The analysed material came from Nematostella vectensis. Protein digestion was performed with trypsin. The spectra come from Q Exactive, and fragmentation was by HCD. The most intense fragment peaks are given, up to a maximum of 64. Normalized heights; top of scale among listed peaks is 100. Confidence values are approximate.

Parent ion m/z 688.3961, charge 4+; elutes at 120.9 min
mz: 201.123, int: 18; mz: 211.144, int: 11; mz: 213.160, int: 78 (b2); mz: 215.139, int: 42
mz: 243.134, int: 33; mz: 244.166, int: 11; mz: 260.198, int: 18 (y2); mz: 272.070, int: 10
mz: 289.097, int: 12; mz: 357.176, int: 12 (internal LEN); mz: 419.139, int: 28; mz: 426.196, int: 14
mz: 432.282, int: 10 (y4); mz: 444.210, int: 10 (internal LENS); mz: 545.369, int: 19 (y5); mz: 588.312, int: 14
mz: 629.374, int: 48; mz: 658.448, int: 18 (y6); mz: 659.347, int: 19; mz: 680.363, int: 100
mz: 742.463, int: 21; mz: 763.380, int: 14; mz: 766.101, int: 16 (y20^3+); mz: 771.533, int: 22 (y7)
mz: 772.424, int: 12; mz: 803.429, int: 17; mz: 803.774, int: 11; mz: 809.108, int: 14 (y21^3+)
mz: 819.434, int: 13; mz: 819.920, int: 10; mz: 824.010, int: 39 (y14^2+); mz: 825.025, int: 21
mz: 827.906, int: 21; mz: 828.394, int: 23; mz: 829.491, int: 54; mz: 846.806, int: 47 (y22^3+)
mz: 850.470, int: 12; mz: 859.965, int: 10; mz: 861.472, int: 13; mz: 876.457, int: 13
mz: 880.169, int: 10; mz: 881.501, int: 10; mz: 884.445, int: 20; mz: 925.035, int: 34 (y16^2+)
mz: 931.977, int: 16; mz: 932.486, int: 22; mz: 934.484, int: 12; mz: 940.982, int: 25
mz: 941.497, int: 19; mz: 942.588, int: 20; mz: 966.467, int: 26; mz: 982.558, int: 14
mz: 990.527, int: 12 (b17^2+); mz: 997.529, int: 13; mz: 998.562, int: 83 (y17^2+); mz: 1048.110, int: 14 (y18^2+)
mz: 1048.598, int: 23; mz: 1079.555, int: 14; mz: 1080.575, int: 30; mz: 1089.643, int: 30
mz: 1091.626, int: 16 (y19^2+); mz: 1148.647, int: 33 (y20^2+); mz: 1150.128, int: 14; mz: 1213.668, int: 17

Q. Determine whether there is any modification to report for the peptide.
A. No, there is none to report.

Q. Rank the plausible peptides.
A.
1. IVLENSVFSDHRNLQNLLILTAIK: near certain

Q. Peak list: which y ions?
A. y2, y4, y5, y6, y7, y14, y16, y17, y18, y19, y20, y21 and y22.

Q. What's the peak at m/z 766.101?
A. Peak m/z 766.101 -> y20^3+: the last 20 residues (NSVFSDHRNLQNLLILTAIK), charge 3+.

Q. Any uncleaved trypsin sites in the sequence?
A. After R12; 1 in total.